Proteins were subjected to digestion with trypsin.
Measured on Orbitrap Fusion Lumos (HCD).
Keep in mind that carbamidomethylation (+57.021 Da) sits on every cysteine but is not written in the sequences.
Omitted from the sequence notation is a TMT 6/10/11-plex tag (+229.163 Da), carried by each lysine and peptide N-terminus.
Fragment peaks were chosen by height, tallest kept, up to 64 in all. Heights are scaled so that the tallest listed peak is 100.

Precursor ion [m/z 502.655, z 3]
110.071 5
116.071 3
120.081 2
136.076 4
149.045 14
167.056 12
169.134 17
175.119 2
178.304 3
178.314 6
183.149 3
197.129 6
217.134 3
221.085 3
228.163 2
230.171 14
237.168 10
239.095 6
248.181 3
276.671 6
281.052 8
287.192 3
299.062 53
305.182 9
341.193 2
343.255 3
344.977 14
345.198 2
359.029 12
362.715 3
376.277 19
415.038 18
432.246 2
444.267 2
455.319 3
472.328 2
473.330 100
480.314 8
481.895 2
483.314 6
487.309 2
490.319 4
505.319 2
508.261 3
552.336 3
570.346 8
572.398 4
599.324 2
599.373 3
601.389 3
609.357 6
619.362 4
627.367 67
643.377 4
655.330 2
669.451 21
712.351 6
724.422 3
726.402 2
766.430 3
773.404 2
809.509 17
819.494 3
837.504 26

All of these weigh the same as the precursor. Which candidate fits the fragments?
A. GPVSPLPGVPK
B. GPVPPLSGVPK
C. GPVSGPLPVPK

C

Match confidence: 99%
Fragment ions: 473.330 y2; 627.367 b5; 837.504 b7; 669.451 y4; 376.277 y1; 169.134 PV-CO internal; 809.509 a7; 230.171 intact tag; 237.168 y2^2+; 570.346 b4; 197.129 PV internal; 483.314 b3; 609.357 b5-H2O; 572.398 y3; 455.319 a3; 287.192 b1; 599.373 a5; 724.422 b6; 819.494 b7-H2O; 552.336 b4-H2O